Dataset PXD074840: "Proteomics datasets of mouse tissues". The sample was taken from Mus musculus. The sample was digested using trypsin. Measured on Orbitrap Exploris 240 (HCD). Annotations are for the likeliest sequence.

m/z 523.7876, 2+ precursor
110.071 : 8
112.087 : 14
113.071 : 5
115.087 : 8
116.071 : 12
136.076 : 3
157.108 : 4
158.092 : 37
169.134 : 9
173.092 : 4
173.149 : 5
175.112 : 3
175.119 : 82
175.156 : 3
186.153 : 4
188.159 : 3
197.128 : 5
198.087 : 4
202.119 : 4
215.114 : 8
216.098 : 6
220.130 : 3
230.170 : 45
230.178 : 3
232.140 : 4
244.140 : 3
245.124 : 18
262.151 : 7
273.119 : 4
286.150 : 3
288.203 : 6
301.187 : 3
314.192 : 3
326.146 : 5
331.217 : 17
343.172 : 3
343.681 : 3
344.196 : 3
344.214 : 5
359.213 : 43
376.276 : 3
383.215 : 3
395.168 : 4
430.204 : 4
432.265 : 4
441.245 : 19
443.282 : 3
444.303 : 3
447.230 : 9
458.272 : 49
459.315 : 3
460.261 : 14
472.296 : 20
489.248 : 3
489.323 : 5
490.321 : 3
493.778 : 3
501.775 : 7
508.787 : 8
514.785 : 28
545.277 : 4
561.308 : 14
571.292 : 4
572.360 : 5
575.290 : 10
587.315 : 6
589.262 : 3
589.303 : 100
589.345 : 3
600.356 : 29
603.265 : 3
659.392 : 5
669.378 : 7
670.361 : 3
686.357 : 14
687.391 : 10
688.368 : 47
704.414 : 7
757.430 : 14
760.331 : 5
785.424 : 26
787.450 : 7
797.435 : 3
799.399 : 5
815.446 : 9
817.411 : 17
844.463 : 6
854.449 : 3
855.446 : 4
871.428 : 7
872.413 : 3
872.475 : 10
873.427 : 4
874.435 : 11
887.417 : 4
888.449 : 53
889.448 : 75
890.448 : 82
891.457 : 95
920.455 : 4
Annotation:
175.12 → y(1) +R
262.15 → y(2) +S
458.27 → y(4) +PV
587.32 → y(5) +E
688.37 → y(6) +T
359.21 → b(1) +[+229.1629]-E
460.26 → b(2) +T
589.30 → b(3) +E
686.36 → b(4) +P
785.42 → b(5) +V
157.11 → y(1)-H2O
158.09 → y(1)-NH3
244.14 → y(2)-H2O
245.12 → y(2)-NH3
344.20 → y(3)-NH3
441.25 → y(4)-NH3
571.29 → b(3)-H2O
854.45 → b(6)-H2O
331.22 → a(1)
432.27 → a(2)
561.31 → a(3)
757.43 → a(5)
514.79 → prec-H2O^2
169.13 → internal PV-CO
197.13 → internal PV
112.09 → Imm-R-NH3
230.17 → tag ion
Possible peptides:
- [+229.1629]-ETEPVSR [0.99]
PTMs: a TMT 6/10/11-plex tag on the N-terminus; Elemental formula: C41[13C]4H76N11[15N]O16; Monoisotopic mass: 1045.5607 Da; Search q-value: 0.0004; Protein: Xaa-Pro aminopeptidase 1 (Xpnpep1, Q6P1B1); Taxon: Mus musculus; Precursor neutral mass: 1045.561 Da